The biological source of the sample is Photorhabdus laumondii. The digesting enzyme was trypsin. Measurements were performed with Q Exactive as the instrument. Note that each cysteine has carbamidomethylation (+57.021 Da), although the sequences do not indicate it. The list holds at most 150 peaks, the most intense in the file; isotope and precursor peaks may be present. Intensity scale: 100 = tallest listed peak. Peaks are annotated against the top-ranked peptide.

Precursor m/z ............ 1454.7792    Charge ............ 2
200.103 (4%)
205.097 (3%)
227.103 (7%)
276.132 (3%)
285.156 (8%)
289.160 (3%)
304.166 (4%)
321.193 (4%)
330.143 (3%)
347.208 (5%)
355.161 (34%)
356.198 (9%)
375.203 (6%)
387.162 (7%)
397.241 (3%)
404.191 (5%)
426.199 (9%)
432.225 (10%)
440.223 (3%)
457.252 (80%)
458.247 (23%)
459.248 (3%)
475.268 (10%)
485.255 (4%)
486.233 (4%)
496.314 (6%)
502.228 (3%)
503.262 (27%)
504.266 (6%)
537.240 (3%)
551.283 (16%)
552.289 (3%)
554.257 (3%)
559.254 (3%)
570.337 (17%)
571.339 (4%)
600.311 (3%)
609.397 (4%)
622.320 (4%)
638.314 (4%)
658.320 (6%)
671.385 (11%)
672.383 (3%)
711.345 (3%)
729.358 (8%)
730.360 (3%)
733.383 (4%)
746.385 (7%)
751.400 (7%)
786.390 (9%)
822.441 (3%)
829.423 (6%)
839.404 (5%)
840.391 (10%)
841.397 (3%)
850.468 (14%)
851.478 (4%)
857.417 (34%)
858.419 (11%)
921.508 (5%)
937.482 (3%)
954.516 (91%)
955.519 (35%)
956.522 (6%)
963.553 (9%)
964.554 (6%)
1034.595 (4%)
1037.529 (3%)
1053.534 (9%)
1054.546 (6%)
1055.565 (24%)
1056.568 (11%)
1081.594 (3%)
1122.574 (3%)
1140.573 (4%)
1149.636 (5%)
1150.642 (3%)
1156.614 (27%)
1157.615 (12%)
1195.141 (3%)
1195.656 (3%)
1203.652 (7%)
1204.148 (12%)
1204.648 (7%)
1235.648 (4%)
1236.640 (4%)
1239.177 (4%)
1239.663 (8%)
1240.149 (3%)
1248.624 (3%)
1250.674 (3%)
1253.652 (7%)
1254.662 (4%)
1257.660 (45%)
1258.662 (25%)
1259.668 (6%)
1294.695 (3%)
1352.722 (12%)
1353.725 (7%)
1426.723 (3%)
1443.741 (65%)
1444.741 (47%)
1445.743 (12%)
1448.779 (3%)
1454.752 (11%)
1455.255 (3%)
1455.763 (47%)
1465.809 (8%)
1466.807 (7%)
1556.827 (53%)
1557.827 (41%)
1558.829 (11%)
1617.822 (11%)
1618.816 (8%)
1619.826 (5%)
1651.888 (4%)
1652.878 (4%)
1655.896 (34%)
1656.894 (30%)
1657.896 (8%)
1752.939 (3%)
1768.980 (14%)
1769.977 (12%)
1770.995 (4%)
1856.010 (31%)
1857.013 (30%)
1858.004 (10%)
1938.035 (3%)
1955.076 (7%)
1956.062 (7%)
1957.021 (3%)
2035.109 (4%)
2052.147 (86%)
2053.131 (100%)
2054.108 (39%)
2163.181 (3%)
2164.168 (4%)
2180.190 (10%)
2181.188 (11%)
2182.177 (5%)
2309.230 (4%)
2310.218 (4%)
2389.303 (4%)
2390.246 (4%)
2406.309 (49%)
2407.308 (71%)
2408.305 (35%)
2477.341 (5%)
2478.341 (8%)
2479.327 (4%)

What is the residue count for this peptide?
Residues: 26.

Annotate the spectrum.
289.160 = y2 +NR; 457.252 = y4 +PA; 570.337 = y5 +L; 671.385 = y6 +T; 954.516 = y8 +PW; 1055.565 = y9 +T; 1156.614 = y10 +T; 1257.660 = y11 +T; 1443.741 = y12 +W; 1556.827 = y13 +I; 1655.896 = y14 +V; 1768.980 = y15 +L; 1856.010 = y16 +S; 2180.190 = y19 +QPV; 2309.230 = y20 +E; 1203.652 = y21^2 +P; 2477.341 = y22 +A; 205.097 = b2 +FG; 304.166 = b3 +V; 432.225 = b4 +Q; 503.262 = b5 +A; 600.311 = b6 +P; 729.358 = b7 +E; 857.417 = b8 +Q; 1053.534 = b10 +PV; 1140.573 = b11 +S; 1253.652 = b12 +L; 1352.722 = b13 +V; 1465.809 = b14 +I; 1651.888 = b15 +W; 1752.939 = b16 +T; 440.223 = y4-NH3; 1426.723 = y12-NH3; 2163.181 = y19-NH3; 1081.594 = y19-H2O^2; 1195.141 = y21-NH3^2; 485.255 = b5-H2O; 486.233 = b5-NH3; 711.345 = b7-H2O; 839.404 = b8-H2O; 840.391 = b8-NH3; 1235.648 = b12-H2O; 1448.779 = b14-NH3; 475.268 = a5; 829.423 = a8; 200.103 = int(QA); 227.103 = int(PE); 285.156 = int(GVQ); 355.161 = int(PEQ); 356.198 = int(GVQA); 397.241 = int(PVSL); 426.199 = int(QAPE); 496.314 = int(PVSLV); 551.283 = int(PEQPV); 609.397 = int(PVSLVI); 638.314 = int(PEQPVS); 458.247 = y4 isotope; 459.248 = y4 2nd isotope; 504.266 = b5 isotope; 552.289 = int(PEQPV) isotope; 571.339 = y5 isotope; 672.383 = y6 isotope; 730.360 = b7 isotope; 841.397 = b8-NH3 isotope; 858.419 = b8 isotope; 955.519 = y8 isotope; 956.522 = y8 2nd isotope; 1054.546 = b10 isotope; 1056.568 = y9 isotope; 1157.615 = y10 isotope; 1195.656 = y21-NH3^2 isotope; 1204.148 = y21^2 isotope; 1204.648 = y21^2 2nd isotope; 1236.640 = b12-H2O isotope; 1254.662 = b12 isotope; 1258.662 = y11 isotope; 1259.668 = y11 2nd isotope; 1353.725 = b13 isotope; 1444.741 = y12 isotope; 1445.743 = y12 2nd isotope; 1466.807 = b14 isotope; 1557.827 = y13 isotope; 1558.829 = y13 2nd isotope; 1652.878 = b15 isotope; 1656.894 = y14 isotope; 1657.896 = y14 2nd isotope; 1769.977 = y15 isotope; 1770.995 = y15 2nd isotope; 1857.013 = y16 isotope; 1858.004 = y16 2nd isotope; 2164.168 = y19-NH3 isotope; 2181.188 = y19 isotope; 2182.177 = y19 2nd isotope; 2310.218 = y20 isotope; 2478.341 = y22 isotope; 2479.327 = y22 2nd isotope

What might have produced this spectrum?
FGVQAPEQPVSLVIWTTTPWTLPANR, probability 0.99

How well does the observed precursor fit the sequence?
m/z (calc) = 1454.7714; error = +5.3 ppm.

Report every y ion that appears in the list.
y2, y4, y5, y6, y8, y9, y10, y11, y12, y13, y14, y15, y16, y19, y20, y21 and y22.